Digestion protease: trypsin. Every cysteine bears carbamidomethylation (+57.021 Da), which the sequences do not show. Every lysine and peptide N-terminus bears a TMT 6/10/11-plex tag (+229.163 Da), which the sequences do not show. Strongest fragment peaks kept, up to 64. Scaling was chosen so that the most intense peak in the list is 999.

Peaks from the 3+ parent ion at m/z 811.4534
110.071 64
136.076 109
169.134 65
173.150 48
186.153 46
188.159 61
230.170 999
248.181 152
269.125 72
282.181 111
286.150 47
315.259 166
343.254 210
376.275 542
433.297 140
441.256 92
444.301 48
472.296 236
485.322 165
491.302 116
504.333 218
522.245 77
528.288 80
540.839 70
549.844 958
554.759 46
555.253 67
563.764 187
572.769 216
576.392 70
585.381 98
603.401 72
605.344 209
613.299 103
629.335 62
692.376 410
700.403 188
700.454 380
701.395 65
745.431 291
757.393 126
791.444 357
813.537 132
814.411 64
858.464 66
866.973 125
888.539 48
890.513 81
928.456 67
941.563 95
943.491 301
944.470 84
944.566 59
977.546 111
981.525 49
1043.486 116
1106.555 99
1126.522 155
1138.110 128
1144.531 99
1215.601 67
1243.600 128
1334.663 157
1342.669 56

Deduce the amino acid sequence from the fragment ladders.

The precursor has m/z 811.4534 and charge 3+, which gives a neutral mass of 2431.338 Da.

With water plus a proton (19.018) as the starting point, the y ladder from the C-terminus reads:
y1 376.275: +357.257 = K(+229.16)
y2 433.297: +57.022 = G
y3 504.333: +71.036 = A
y4 603.401: +99.068 = V
y5 700.454: +97.053 = P
y6 813.537: +113.083 = L/I
From the last y ion to the whole peptide (MH+): 1618.81 = a stretch that the mass alone does not identify

b series read N-terminus first; origin at a proton (1.007):
b1 343.254: +342.247 = L/I with the terminal +229.16
b2 472.296: +129.042 = E
b3 585.381: +113.085 = L/I
b4 700.403: +115.022 = D
b6 943.491: +243.088 = a gap consistent with D + Q, or E + N, or G + W
b7 1106.555: +163.064 = Y
b9 1334.663: +228.108 = a gap consistent with D + L/I, or E + V, or M + P

b 1334.663 plus y 813.537 differs from the neutral mass plus two protons by 285.15 = a gap consistent with E + R, or V + W

From these steps alone: LELD<243.088>Y<228.108><285.15>LPVAGK. L is written for L/I.

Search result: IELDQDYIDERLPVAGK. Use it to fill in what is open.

243.088 Da is QD, whose residues add up to 243.086.
228.108 Da is ID, whose residues add up to 228.111.
285.15 Da is ER, whose residues add up to 285.144.
Its calculated mass is 2431.336 Da, and the precursor gives 2431.338.

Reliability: 0.99
Matched peaks: {"376.275": "y1 +K", "433.297": "y2 +G", "504.333": "y3 +A", "603.401": "y4 +V", "700.454": "y5 +P", "813.537": "y6 +L", "485.322": "y7^2 +R", "549.844": "y8^2 +E", "745.431": "y11^2 +YID", "866.973": "y13^2 +QD", "343.254": "b1 +I", "472.296": "b2 +E", "585.381": "b3 +L", "700.403": "b4 +D", "943.491": "b6 +QD", "1106.555": "b7 +Y", "1334.663": "b9 +ID", "540.839": "y8-H2O^2", "858.464": "y13-NH3^2", "315.259": "a1", "444.301": "a2", "286.150": "internal-ER", "136.076": "imm Y", "230.170": "tag ion"}